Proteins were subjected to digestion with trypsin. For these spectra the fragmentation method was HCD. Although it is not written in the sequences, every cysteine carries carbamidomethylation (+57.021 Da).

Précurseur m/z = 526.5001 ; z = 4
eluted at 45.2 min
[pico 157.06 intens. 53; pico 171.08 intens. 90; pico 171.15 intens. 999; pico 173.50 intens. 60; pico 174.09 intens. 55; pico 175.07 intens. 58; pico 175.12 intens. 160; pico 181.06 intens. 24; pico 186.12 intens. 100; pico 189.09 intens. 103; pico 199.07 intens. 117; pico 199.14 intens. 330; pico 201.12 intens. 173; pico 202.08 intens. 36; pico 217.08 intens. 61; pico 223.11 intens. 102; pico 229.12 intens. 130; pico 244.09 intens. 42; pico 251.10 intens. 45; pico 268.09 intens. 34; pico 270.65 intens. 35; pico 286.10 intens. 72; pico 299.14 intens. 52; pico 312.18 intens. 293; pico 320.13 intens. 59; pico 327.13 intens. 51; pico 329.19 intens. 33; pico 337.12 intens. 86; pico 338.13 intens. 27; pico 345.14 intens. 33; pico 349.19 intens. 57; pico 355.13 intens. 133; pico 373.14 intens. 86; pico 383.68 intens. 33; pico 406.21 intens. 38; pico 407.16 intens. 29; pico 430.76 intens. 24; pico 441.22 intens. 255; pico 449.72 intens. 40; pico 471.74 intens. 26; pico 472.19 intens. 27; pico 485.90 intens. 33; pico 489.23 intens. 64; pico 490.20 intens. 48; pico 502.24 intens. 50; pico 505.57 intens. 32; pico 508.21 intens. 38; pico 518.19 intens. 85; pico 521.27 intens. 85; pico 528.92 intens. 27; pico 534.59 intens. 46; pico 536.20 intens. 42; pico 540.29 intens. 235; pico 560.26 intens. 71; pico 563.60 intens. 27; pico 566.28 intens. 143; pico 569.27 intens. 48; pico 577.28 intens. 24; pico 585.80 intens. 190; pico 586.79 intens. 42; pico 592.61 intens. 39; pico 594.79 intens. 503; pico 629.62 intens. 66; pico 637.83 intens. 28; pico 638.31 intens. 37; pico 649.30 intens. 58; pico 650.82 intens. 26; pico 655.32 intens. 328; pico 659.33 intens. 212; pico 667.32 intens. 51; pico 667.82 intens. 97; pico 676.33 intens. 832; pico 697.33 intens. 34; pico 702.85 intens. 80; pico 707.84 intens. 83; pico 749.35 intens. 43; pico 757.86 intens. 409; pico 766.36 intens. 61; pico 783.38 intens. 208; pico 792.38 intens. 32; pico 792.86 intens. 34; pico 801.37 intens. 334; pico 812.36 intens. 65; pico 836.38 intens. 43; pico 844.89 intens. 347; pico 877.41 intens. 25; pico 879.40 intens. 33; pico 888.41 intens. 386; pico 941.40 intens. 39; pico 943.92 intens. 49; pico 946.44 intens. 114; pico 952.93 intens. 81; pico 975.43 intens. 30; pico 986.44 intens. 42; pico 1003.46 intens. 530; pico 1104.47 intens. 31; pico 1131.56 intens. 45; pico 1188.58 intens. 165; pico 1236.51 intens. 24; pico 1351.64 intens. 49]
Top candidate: VVESSSYYGKGYQDVEHR
How sure: 99%
Modifications: none; Molecular formula: C92H135N25O32; Intensity explained: 77%; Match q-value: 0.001; Observed mass: 2101.971 Da
Assignments: {"a2": 171.15, "y11^2": 676.33, "y8": 1003.46, "y10^2": 594.79, "y12^2": 757.86, "y15^2": 888.41, "y14^2": 844.89, "y13^2": 801.37, "b2": 199.14, "y5": 655.32, "y2": 312.18, "y3": 441.22, "y4": 540.29, "y6": 783.38, "internal VE-CO": 201.12, "y10": 1188.58, "y1": 175.12, "y9^2": 566.28, "internal VE": 229.12, "internal ES-H2O": 199.07, "y7": 946.44, "internal ES-CO": 189.09, "internal SY-CO": 223.11, "internal GK": 186.12, "y11-NH3^2": 667.82, "y16^2": 952.93, "internal ES": 217.08, "y6-NH3": 766.36, "internal SS": 175.07, "internal YGK": 349.19, "internal SS-H2O": 157.06, "internal YY-CO": 299.14, "internal YY": 327.13, "y11-H2O^2": 667.32, "y8^2": 502.24, "y11": 1351.64, "y16-H2O^2": 943.92, "y13^3": 534.59, "internal SY": 251.10, "y9": 1131.56, "y14-NH3^2": 836.38, "y12-NH3^2": 749.35, "internal QD": 244.09, "y8-NH3": 986.44, "y15^3": 592.61, "internal YGKG": 406.21, "y4^2": 270.65, "y13-NH3^2": 792.86, "y15-H2O^2": 879.40, "y6-NH3^2": 383.68, "y12^3": 505.57, "internal YQD": 407.16, "y14^3": 563.60}